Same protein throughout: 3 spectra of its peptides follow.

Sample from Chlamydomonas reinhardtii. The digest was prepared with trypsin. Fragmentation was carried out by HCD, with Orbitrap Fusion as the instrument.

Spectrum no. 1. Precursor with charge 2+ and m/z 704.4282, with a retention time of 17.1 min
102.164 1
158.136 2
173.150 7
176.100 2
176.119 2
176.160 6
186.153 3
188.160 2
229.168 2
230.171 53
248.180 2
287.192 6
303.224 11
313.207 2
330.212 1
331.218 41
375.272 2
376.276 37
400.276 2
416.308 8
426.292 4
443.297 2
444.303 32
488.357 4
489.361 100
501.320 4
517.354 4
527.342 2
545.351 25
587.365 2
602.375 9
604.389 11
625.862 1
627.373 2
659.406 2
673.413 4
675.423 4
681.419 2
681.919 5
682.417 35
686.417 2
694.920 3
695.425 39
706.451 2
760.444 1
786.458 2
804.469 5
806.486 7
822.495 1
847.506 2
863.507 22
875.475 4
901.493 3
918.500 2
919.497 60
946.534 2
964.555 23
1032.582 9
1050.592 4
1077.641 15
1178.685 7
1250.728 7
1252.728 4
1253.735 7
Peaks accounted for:
y1 +K(tmt): 376.276
y2 +I: 489.361
y3 +D: 604.389
y5 +TT: 806.486
y6 +G: 863.507
y7 +T: 964.555
y8 +L: 1077.641
b1 +(tmt)-T: 331.218
b2 +L: 444.303
b3 +T: 545.351
b4 +G: 602.375
b6 +TT: 804.469
b7 +D: 919.497
b8 +I: 1032.582
y3-NH3: 587.365
b2-H2O: 426.292
b3-H2O: 527.342
b6-H2O: 786.458
b7-H2O: 901.493
a1: 303.224
a2: 416.308
a3: 517.354
prec-H2O++: 695.425
cleaved tag: 230.171
Call: (tmt)-TLTGTTDIK(tmt)
Reliability: 0.99

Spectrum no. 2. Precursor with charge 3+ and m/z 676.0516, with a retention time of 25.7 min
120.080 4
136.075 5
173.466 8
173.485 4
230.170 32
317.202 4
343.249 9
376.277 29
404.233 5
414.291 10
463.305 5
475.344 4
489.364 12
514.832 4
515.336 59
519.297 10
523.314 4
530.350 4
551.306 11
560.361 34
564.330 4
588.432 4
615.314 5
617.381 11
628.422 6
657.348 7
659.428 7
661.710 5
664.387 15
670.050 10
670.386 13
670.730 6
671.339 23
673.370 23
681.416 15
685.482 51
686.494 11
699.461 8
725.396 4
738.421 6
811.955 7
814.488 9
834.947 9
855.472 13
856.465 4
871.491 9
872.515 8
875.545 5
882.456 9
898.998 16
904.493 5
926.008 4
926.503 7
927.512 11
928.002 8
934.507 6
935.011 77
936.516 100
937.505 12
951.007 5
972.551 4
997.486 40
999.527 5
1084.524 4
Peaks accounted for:
y1 +K(tmt): 376.277
y2 +L: 489.364
y3 +V: 588.432
y4 +P: 685.482
y4++: 343.249
y7++ +STR: 515.336
y10++ +LW(diox)D: 738.421
y11++ +F: 811.955
y12++ +S: 855.472
b1 +(tmt)-S: 317.202
b2 +S: 404.233
b3 +F: 551.306
b4 +L: 664.387
b5 +W(diox): 882.456
b6 +D: 997.486
b7 +S: 1084.524
b9++ +TR: 671.339
y6-NH3++: 463.305
y8-NH3++: 564.330
y9-NH3++: 673.370
a3: 523.314
prec-H2O+++: 670.050
prec-NH3+++: 670.386
imm(F): 120.080
cleaved tag: 230.170
Call: (tmt)-SSFLW(diox)DSTRPVLK(tmt)
Reliability: 0.90

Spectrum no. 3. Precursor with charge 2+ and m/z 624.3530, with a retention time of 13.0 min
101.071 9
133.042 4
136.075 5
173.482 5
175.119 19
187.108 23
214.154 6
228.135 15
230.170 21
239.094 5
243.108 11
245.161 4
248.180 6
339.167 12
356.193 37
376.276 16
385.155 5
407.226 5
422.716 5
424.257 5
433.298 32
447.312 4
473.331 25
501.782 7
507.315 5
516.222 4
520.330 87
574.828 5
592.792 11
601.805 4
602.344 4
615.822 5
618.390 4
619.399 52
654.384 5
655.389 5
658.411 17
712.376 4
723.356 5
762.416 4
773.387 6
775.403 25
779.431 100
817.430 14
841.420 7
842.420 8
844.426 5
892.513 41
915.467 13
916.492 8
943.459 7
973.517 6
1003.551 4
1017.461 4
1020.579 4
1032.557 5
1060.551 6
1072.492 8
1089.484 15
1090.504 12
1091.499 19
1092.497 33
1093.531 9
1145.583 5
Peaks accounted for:
y1 +K(tmt): 376.276
y2 +G: 433.298
y3 +S: 520.330
y4 +V: 619.399
y5 +C(cam): 779.431
y6 +L: 892.513
y7 +Q: 1020.579
b2 +LN: 228.135
b3 +Q: 356.193
y7-NH3: 1003.551
y7-H2O++: 501.782
b3-NH3: 339.167
internal-VS: 187.108
internal-NQ: 243.108
internal-NQLC(cam): 516.222
imm(Q): 101.071
imm(C(cam)): 133.042
cleaved tag: 230.170
Call: LNQLC(cam)VSGK(tmt)
Reliability: 0.99

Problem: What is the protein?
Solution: Pherophorin-C3 protein (CHLRE_06g278162v5, Q3HTK4).

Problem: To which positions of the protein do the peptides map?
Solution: TLTGTTDIK (361-369), SSFLWDSTRPVLK (370-382), LNQLCVSGK (411-419).

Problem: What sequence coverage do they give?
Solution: 31 of 443 residues; coverage 7%.